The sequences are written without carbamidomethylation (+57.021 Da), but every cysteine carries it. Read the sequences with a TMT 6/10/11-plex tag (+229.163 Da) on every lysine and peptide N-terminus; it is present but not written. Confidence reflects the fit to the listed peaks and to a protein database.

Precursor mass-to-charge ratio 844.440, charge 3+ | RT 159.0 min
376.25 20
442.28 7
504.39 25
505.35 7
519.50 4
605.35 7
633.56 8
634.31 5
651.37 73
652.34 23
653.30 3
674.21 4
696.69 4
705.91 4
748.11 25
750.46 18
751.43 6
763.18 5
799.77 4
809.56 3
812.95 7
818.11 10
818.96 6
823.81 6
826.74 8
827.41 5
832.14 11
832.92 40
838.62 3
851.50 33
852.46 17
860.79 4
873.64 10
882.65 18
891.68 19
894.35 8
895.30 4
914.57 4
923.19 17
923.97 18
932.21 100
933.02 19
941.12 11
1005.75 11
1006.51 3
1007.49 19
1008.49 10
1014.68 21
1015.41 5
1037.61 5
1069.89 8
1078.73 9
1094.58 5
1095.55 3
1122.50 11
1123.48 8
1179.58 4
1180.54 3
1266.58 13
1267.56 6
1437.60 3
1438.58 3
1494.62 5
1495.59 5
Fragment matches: 932.21: b15-H2O 2+, 651.37: y3, 851.50: y5, 504.39: y2, 748.11: b12 2+, 652.34: y3 isotope, 1014.68: b16 2+, 376.25: y1, 891.68: b14 2+, 1007.49: b6, 750.46: y4, 882.65: b14-H2O 2+, 852.46: y5 isotope, 1266.58: b9, 1005.75: b16-H2O 2+, 1122.50: b7, 941.12: b15 2+, 832.14: b13-H2O 2+, 1008.49: b6 isotope, 1078.73: b17 2+, 894.35: b5, 1123.48: b7 isotope, 442.28: b2, 605.35: b3, 505.35: y2 isotope, 751.43: y4 isotope, 1267.56: b9 isotope, 1494.62: b12, 1037.61: y6, 1094.58: y7, 1495.59: b12 isotope, 1179.58: b8, 519.50: y6 2+, 895.30: b5 isotope, 1437.60: b11, 1438.58: b11 isotope, 1095.55: y7 isotope, 1180.54: b8 isotope
Matches:
1. LVYCEIDGSGNGWTVFQK - very strong, 99%
Bond coverage: 14 of 17
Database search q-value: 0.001
Organism: Homo sapiens
Peptide ends: one end was not made by the enzyme
Order not fixed by the main ion series: L1-V2, C4-E5, G10-N11

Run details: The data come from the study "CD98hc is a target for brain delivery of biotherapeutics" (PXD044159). Origin (species): Homo sapiens. The sample was digested using trypsin. Instrument used: Orbitrap Fusion. Fragmentation used: CID. Fragment masses are of low resolution, good to about 0.5 m/z.